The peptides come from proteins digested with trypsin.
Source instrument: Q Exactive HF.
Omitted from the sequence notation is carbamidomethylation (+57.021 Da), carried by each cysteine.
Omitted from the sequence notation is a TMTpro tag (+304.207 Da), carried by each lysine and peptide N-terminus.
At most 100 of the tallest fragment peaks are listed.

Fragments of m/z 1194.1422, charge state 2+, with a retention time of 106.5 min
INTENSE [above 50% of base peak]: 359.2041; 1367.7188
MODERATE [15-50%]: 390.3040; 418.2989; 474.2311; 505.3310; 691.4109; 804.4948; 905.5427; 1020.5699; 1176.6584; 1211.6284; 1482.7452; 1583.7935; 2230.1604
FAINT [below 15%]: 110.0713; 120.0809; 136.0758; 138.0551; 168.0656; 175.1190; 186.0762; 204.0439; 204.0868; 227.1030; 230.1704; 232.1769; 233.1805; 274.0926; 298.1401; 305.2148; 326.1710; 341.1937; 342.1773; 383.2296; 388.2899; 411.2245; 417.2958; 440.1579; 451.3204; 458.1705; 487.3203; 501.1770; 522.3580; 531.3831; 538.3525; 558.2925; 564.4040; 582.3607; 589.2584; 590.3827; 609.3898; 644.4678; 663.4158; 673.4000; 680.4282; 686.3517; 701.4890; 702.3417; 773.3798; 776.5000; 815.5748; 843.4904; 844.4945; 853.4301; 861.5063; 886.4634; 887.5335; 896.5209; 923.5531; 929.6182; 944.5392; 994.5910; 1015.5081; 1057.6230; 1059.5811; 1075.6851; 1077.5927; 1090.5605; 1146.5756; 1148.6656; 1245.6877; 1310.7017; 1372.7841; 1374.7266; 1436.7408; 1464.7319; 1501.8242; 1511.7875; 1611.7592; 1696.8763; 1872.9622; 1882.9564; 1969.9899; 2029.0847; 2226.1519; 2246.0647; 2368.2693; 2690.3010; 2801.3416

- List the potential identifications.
  ISWLTN[Deamidated]GVPVEIALDDPSR
P(correct): 0.99

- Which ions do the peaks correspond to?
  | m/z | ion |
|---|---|
| 359.20 | y3 |
| 1367.72 | y13 |
| 418.30 | b1 |
| 1020.57 | b6 |
| 1211.63 | y11 |
| 804.49 | b4 |
| 1176.66 | b8 |
| 474.23 | y4 |
| 1482.75 | y14 |
| 1583.79 | y15 |
| 691.41 | b3 |
| 505.33 | b2 |
| 390.30 | a1 |
| 905.54 | b5 |
| 305.21 | cleaved tag |
| 886.46 | y8 |
| 175.12 | y1 |
| 1077.59 | b7 |
| 1969.99 | y18 |
| 1696.88 | y16 |
| 663.42 | a3 |
| 673.40 | b3-H2O |
| 773.38 | y7 |
| 342.18 | y3-NH3 |
| 1015.51 | y9 |
| 1148.67 | a8 |
| 326.17 | internal PVE |
| 1882.96 | y17 |
| 341.19 | y3-H2O |
| 1310.70 | y12 |
| 776.50 | a4 |
| 1464.73 | y14-H2O |
| 2029.08 | b16 |
| 589.26 | y5 |
| 702.34 | y6 |
| 1501.82 | b11 |
| 887.53 | b5-H2O |
| 1372.78 | b10 |
| 1059.58 | b7-H2O |
| 487.32 | b2-H2O |

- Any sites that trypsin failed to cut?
  No missed sites.

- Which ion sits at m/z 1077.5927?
  That's b7 at m/z 1077.5927, in other words the first 7 residues (ISWLTNG), charge 1+.